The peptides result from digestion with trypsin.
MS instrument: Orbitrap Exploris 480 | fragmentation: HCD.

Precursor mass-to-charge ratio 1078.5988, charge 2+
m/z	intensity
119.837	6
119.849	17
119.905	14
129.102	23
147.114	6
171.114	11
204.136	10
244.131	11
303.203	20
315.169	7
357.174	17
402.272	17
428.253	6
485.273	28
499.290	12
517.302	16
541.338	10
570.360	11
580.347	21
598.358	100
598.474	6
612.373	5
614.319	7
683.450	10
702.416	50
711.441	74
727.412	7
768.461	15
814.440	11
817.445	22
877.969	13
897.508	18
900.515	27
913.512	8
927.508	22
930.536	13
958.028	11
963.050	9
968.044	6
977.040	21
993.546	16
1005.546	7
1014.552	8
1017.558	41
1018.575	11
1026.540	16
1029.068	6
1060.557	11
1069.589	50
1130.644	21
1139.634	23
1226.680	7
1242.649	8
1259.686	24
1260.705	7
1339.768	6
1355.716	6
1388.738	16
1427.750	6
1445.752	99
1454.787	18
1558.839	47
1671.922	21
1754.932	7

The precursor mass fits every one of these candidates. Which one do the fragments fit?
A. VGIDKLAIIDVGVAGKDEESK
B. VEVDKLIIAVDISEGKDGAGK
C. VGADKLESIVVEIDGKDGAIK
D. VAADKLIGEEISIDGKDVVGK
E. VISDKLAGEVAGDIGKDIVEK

Final answer: D, VAADKLIGEEISIDGKDVVGK. Matched b and y ion counts: 4 for A, 6 for B, 4 for C, 36 for D and 4 for E.

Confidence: 99%
Marked peaks: 129.102 y1-H2O+, 147.114 y1+, 171.114 b2+, 204.136 y2+, 244.131 int DK, 303.203 y3+, 315.169 int ADK, 357.174 b4+, 402.272 y4+, 428.253 int ADKL, 485.273 b5+, 499.290 y5-H2O+, 517.302 y5+, 570.360 a6+, 580.347 b6-H2O+, 598.358 b6+, 683.450 a7+, 702.416 y7+, 711.441 b7+, 768.461 b8+, 817.445 y8+, 877.969 b17++, 897.508 b9+, 900.515 y17++, 913.512 y9-NH3+, 927.508 b18++, 930.536 y9+, 958.028 y18++, 968.044 b19-H2O++, 977.040 b19++, 993.546 y19++, 1005.546 b20++, 1017.558 y10+, 1026.540 b10+, 1029.068 y20++, 1069.589 precursor-H2O++, 1130.644 y11+, 1139.634 b11+, 1226.680 b12+, 1242.649 y12-NH3+, 1259.686 y12+, 1339.768 b13+, 1388.738 y13+, 1427.750 y14-H2O+, 1445.752 y14+, 1454.787 b14+, 1558.839 y15+, 1671.922 y16+, 1754.932 b17+